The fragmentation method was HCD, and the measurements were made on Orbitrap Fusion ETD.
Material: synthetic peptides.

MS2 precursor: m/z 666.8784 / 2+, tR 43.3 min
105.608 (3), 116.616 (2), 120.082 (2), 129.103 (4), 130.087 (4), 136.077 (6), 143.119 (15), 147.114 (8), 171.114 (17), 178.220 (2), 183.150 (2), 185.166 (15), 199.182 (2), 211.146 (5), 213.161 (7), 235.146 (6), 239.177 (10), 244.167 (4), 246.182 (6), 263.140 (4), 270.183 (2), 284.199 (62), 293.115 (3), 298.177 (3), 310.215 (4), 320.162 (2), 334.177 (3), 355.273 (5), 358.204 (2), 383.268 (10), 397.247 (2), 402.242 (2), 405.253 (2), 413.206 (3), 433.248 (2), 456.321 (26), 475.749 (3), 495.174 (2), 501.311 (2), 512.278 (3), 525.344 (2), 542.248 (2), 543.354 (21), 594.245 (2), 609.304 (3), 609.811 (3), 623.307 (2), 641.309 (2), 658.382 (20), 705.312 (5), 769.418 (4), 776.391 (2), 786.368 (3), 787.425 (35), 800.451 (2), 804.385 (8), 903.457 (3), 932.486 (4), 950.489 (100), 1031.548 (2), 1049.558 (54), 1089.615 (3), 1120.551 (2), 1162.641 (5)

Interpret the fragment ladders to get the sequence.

A precursor at m/z 666.8784 with charge 2+ means a neutral mass of 1331.742 Da.

y ladder as read from the C-terminus, with water plus a proton (19.018) as the base:
y1 147.114: +128.096 = K
y2 246.182: +99.068 = V
y4 456.321: +210.139 = a gap, perhaps L/I + P
y5 543.354: +87.033 = S
y6 658.382: +115.028 = D
y7 787.425: +129.043 = E
y8 950.489: +163.064 = Y
y9 1049.558: +99.069 = V
y10 1162.641: +113.083 = L/I
Step from the final y ion to the whole peptide (MH+): 170.11 = a gap, perhaps A + V, or G + L/I

b ions, from the N-terminus, starting at a proton (1.007):
b2 171.114: +170.107 = a gap, perhaps A + V, or G + L/I
b3 284.199: +113.085 = L/I
b4 383.268: +99.069 = V

So far the sequence reads (170.107 Da)LVYEDS(210.139 Da)VK, with masses in place of the unread parts. L stands for leucine or isoleucine, which have the same mass.

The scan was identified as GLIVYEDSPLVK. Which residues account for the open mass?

170.107: GL, 170.106 by calculation
210.139: PL, 210.137 by calculation
The whole peptide comes to 1331.734 Da, against 1331.742 measured.

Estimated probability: 99%
Fragment assignments: y1-18 (129.10), y1-17 (130.09), imm(Y) (136.08), a2 (143.12), y1 (147.11), b2 (171.11), PL-28 internal (183.15), IV-28 internal (185.17), PL internal (211.15), IV internal (213.16), VY-28 internal (235.15), y2 (246.18), VY internal (263.14), b3 (284.20), YE internal (293.12), SPL internal (298.18), PLV internal (310.22), a4 (355.27), b4 (383.27), SPLV internal (397.25), DSPL internal (413.21), y4 (456.32), y8^2+ (475.75), YEDS internal (495.17), y5-18 (525.34), y5 (543.35), y6 (658.38), y7-18 (769.42), y7 (787.43), y8-18 (932.49), y8 (950.49), y9-18 (1031.55), y9 (1049.56), y10 (1162.64)